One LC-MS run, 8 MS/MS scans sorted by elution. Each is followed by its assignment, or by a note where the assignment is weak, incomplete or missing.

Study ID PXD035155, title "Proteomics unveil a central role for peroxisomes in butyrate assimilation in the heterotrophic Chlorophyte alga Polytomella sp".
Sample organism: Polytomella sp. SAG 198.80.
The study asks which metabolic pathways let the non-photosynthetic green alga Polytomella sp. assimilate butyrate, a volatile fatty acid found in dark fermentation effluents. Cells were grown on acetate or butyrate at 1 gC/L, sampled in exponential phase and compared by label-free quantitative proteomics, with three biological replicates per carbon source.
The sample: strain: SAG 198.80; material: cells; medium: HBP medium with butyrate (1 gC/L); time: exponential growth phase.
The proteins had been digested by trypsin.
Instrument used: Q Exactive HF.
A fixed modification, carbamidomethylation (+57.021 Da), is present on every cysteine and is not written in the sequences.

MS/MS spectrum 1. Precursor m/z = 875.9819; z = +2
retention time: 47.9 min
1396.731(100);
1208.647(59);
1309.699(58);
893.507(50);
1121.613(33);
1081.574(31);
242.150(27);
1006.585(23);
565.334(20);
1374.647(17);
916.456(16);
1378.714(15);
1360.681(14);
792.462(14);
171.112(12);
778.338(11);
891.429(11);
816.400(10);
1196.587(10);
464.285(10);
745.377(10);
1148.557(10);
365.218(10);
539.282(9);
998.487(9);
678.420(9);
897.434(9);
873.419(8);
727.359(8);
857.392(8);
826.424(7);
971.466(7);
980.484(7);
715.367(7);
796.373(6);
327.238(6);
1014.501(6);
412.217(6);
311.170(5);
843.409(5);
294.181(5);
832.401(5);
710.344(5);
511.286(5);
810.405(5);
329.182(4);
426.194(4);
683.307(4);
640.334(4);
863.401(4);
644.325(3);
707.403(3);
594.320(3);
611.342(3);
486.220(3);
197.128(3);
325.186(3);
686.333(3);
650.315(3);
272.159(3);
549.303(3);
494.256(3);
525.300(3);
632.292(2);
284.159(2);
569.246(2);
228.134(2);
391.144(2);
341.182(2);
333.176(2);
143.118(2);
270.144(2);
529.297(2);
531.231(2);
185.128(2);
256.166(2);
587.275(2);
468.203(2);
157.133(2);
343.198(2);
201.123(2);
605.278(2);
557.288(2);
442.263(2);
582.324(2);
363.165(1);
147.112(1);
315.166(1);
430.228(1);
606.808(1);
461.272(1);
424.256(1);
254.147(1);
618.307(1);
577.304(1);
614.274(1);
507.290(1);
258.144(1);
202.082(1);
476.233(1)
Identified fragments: 147.112 y1 +K; 294.181 y2 +F; 365.218 y3 +A; 464.285 y4 +V; 565.334 y5 +T; 678.420 y6 +L; 792.462 y7 +N; 893.507 y8 +T; 1006.585 y9 +I; 1121.613 y10 +D; 1208.647 y11 +S; 1309.699 y12 +T; 1396.731 y13 +S; 171.112 b2 +VA; 242.150 b3 +A; 442.263 b5 +LS; 745.377 b8 +TSD; 1378.714 y13-H2O; 424.256 b5-H2O; 525.300 b6-H2O; 727.359 b8-H2O; 143.118 a2; 157.133 int(AL-CO); 185.128 int(AL); 201.123 int(LS); 228.134 int(NL); 254.147 int(ALS-H2O); 256.166 int(AAL); 272.159 int(ALS); 311.170 int(ITN-H2O); 329.182 int(ITN); 343.198 int(AALS); 391.144 int(STSD); 430.228 int(TNLT)
Suggested sequence: VAALSTSDITNLTVAFK
ID confidence: almost certain

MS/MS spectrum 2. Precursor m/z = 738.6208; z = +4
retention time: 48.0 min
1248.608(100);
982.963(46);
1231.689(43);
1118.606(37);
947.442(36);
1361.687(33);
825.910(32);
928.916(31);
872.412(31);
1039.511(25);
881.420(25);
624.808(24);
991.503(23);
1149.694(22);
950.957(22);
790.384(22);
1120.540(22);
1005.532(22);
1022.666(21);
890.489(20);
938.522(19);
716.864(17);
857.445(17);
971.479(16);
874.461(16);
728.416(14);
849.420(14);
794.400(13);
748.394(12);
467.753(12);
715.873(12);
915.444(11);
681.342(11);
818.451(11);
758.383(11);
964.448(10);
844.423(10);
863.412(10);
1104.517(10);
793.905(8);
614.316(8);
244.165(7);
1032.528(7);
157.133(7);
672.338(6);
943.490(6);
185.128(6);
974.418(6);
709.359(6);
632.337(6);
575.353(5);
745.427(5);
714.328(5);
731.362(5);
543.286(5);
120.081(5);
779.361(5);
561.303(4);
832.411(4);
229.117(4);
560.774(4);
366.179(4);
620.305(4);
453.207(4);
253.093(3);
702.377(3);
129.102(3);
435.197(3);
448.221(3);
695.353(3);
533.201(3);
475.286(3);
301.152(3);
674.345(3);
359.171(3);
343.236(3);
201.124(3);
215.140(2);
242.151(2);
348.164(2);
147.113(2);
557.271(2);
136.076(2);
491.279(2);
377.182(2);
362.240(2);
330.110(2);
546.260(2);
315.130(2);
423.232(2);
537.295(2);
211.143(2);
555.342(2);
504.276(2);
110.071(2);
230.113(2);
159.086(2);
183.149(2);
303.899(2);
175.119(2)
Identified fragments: 147.113 y1 +K; 362.240 y3 +SK; 491.279 y4 +E; 748.394 y6 +QE; 863.412 y7 +D; 991.503 y8 +K; 1120.540 y9 +E; 560.774 y9++; 1248.608 y11 +GA; 624.808 y11++; 1361.687 y12 +I; 681.342 y12++; 716.864 y13++ +A; 790.384 y14++ +M[+15.9949]; 825.910 y15++ +A; 947.442 y17++ +DQ; 982.963 y18++ +A; 1039.511 y19++ +L; 185.128 b2 +AL; 561.303 b5 +FTQ; 632.337 b6 +A; 745.427 b7 +L; 874.461 b8 +E; 129.102 y1-H2O; 731.362 y6-NH3; 366.179 y6-NH3++; 672.338 y12-H2O++; 758.383 y14-CH4SO++; 793.905 y15-CH4SO++; 881.420 y16-NH3++; 915.444 y17-CH4SO++; 543.286 b5-H2O; 857.445 b8-NH3; 157.133 a2; 230.113 int(TQ); 242.151 int(AIG); 301.152 int(TQA); 315.130 int(ADQ); 359.171 int(FTQ-H2O); 377.182 int(FTQ); 448.221 int(FTQA); 120.081 immonium F; 794.400 y15-CH4SO++ isotope
Suggested sequence: ALFTQALELADQAM[+15.9949]AIGAEKDQEESKK
ID confidence: almost certain

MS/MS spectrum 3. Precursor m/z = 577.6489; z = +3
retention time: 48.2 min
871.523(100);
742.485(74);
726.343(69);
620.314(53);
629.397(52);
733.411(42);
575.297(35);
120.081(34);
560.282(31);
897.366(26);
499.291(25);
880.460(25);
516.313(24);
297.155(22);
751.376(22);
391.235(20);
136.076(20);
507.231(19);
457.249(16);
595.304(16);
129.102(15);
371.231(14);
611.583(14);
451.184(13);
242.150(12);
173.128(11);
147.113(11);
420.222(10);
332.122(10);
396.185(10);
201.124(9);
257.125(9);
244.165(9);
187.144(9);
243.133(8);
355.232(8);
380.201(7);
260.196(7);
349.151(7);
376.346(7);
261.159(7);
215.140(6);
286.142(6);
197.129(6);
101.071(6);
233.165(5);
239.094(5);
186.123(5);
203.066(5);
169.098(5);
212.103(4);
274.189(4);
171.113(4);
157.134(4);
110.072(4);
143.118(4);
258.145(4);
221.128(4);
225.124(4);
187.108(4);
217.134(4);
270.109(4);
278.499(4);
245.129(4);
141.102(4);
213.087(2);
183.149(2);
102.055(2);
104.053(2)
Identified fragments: 147.113 y1 +K; 260.196 y2 +L; 516.313 y4 +QQ; 629.397 y5 +I; 742.485 y6 +L; 871.523 y7 +E; 203.066 b2 +DS; 451.184 b4 +FT; 129.102 y1-H2O; 371.231 y3-NH3; 499.291 y4-NH3; 332.122 b3-H2O; 297.155 int(PAQ); 355.232 int(LIQ); 101.071 immonium Q; 102.055 immonium E; 120.081 immonium F
Suggested sequence: DSFTPAQLELIQQLK
ID confidence: almost certain

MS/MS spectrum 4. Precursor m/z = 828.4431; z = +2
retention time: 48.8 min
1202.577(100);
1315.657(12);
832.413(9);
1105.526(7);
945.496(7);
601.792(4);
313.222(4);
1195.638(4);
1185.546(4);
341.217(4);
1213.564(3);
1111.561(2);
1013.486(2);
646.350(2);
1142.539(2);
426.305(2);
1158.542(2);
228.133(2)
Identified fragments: 646.350 y5; 832.413 y7 +GE; 945.496 y8 +I; 1105.526 y9 +C; 1202.577 y10 +P; 601.792 y10++; 1315.657 y11 +I; 228.133 b3 +GLG; 341.217 b4 +I; 1185.546 y10-NH3; 313.222 a4
Suggested sequence: GLGIIPCIGETLEQR
ID confidence: almost certain

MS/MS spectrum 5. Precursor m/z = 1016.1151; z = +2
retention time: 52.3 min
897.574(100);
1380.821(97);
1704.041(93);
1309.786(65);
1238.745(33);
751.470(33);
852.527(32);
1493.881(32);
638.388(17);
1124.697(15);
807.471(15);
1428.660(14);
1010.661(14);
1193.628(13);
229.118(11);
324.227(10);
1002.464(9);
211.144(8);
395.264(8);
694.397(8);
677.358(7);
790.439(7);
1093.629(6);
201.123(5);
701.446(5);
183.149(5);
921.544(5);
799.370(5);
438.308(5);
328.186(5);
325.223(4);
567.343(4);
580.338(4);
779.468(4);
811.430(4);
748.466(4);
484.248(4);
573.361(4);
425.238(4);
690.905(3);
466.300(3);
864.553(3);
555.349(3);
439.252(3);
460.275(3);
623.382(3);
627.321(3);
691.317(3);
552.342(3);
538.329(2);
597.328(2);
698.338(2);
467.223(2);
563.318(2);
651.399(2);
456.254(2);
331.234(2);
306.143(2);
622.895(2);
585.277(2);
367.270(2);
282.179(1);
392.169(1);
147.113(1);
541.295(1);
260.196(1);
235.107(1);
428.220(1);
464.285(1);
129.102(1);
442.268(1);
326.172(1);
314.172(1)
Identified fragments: 147.113 y1 +K; 260.196 y2 +I; 331.234 y3 +A; 460.275 y4 +E; 573.361 y5 +I; 701.446 y6 +K; 897.574 y8 +PV; 1010.661 y9 +I; 1124.697 y10 +N; 1238.745 y11 +N; 1309.786 y12 +A; 1380.821 y13 +A; 690.905 y13++; 1704.041 y16 +PLL; 852.527 y16++; 229.118 b2 +DL; 328.186 b3 +V; 425.238 b4 +P; 538.329 b5 +L; 651.399 b6 +L; 129.102 y1-H2O; 442.268 y4-H2O; 555.349 y5-H2O; 201.123 a2; 183.149 int(PL-CO); 211.144 int(PL); 314.172 int(IEA); 324.227 int(PLL); 325.223 int(PVK); 395.264 int(PLLA); 438.308 int(IPVK); 466.300 int(PLLAA); 638.388 int(PVKIEA)
Suggested sequence: DLVPLLAANNIPVKIEAIK
ID confidence: almost certain

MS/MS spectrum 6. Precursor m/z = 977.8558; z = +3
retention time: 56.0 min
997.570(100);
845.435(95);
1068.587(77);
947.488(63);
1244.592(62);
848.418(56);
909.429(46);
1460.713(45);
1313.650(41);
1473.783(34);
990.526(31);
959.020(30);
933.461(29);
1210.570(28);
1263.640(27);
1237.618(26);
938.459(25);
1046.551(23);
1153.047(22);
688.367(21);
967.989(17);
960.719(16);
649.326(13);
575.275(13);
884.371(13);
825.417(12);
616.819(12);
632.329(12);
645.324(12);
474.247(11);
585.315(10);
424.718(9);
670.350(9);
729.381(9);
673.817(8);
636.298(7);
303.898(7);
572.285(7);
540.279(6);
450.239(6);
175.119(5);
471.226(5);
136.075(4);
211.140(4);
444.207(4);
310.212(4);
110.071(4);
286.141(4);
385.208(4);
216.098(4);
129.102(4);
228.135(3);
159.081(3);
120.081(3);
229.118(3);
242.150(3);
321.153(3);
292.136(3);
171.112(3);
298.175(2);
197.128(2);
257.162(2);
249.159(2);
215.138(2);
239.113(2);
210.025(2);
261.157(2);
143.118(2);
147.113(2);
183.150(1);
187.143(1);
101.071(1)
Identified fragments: 147.113 y1 +K; 575.275 y5; 688.367 y6 +I; 997.570 y9 +PLV; 1068.587 y10 +A; 239.113 b2 +HT; 649.326 b6; 848.418 b8 +QA; 424.718 b8++; 947.488 b9 +V; 474.247 b9++; 1046.551 b10 +V; 616.819 b12++ +DA; 645.324 b13++ +G; 967.989 b19++; 129.102 y1-H2O; 444.207 y4-NH3; 670.350 y6-H2O; 385.208 y7-H2O++; 572.285 b11-H2O++; 228.135 int(GAV); 310.212 int(PLV); 101.071 immonium Q; 110.071 immonium H; 136.075 immonium Y
Suggested sequence: HTPELAQAVVDAGAVQYLAPLVINQDAK
ID confidence: highly likely

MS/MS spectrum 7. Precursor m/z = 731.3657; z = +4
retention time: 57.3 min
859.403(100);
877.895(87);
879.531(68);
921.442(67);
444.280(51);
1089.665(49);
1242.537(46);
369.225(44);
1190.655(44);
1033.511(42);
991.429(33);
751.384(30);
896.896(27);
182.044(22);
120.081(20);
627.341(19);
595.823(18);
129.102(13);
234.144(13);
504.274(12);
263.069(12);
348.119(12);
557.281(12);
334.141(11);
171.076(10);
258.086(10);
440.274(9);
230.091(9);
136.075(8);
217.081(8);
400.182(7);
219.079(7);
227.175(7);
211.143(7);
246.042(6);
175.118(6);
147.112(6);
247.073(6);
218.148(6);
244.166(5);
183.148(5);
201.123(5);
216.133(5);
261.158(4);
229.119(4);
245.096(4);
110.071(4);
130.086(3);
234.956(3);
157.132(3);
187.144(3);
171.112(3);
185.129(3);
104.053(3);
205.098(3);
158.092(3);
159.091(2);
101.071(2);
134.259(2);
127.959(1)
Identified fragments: 147.112 y1 +K; 234.144 y2 +S; 444.280 y4 +PL; 1190.655 y10; 595.823 y10++; 247.073 b2 +DM; 348.119 b3 +T; 859.403 b22+++; 129.102 y1-H2O; 130.086 y1-NH3; 216.133 y2-H2O; 219.079 a2; 334.141 int(DFA); 104.053 immonium M; 110.071 immonium H; 120.081 immonium F
Suggested sequence: DMTDM[+15.9949]LDFAALHNIKPM[+15.9949]IELFPLSK
ID confidence: about even
Runners-up: DM[+15.9949]TDMLDFAALHNIKPM[+15.9949]IELFPLSK (about even)

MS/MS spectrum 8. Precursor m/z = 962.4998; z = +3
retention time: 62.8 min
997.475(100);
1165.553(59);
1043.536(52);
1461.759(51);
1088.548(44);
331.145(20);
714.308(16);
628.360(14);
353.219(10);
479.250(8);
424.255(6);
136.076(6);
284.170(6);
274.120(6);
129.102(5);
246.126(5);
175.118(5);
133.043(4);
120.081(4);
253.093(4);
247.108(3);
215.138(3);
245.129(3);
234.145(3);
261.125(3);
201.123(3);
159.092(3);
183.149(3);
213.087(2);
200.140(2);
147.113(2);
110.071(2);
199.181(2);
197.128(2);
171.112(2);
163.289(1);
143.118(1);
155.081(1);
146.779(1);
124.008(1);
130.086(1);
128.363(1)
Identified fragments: 147.113 y1 +K; 284.170 y2 +H; 997.475 y8; 1461.759 y12; 1043.536 y18++; 171.112 b2 +GI; 331.145 b3 +C; 628.360 b6 +LLA; 129.102 y1-H2O; 130.086 y1-NH3; 143.118 a2; 197.128 int(LT-H2O); 201.123 int(IS); 215.138 int(LT); 246.126 int(IC-CO); 253.093 int(DH); 274.120 int(IC); 714.308 int(PIVCED); 110.071 immonium H; 133.043 immonium C(cam)
Suggested sequence: GICLLAGDISPIDVLTHIPIVCEDHK
ID confidence: highly likely